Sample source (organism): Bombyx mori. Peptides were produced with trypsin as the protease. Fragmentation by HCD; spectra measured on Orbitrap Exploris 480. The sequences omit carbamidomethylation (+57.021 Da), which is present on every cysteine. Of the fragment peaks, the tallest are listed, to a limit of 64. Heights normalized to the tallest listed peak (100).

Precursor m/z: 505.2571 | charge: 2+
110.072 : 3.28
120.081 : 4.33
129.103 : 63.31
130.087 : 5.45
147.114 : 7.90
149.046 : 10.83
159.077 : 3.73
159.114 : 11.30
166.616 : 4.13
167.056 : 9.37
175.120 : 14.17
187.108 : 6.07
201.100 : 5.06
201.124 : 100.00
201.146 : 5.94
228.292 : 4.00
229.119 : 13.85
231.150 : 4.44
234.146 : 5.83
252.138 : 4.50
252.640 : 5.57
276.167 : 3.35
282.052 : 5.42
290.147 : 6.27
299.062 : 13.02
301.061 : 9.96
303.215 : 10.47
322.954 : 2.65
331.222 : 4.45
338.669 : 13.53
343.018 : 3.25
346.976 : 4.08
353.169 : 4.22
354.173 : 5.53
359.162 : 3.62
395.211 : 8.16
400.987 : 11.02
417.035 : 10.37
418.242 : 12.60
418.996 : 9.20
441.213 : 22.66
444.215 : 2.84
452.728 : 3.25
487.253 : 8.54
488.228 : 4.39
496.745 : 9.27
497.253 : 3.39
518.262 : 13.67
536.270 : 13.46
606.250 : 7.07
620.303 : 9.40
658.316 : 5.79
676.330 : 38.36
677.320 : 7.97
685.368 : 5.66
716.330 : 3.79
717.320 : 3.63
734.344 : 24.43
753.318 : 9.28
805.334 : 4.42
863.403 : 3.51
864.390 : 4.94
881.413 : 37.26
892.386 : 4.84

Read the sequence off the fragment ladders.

The precursor's neutral mass is 1008.500 Da, given m/z 505.2571 and charge 2+.

y ions, from the C-terminus, starting at water plus a proton (19.018):
y1 147.114: +128.096 = K
y2 303.215: +156.101 = R
y3 418.242: +115.027 = D
y5 620.303: +202.061 = perhaps A + M, or D + S (order unknown)
y6 734.344: +114.041 = N
y7 881.413: +147.069 = F
Gap from the last y ion to MH+: 128.09 = K

So far the sequence reads KFN<202.061>DRK, with masses in place of the unread parts.

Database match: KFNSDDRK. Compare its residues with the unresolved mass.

- SD: calculated 202.059, observed 202.061
The peptide's calculated mass is 1008.499 Da.

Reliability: high
Fragment matches: Imm-F = 120.081, y1-H2O = 129.103, y1-NH3 = 130.087, y1 = 147.114, y2 = 303.215, y6-NH3(2+) = 359.162, y3 = 418.242, y7(2+) = 441.213, parent-NH3(2+) = 496.745, y5 = 620.303, y6-H2O = 716.330, y6-NH3 = 717.320, y6 = 734.344, b7 = 863.403, y7-NH3 = 864.390, y7 = 881.413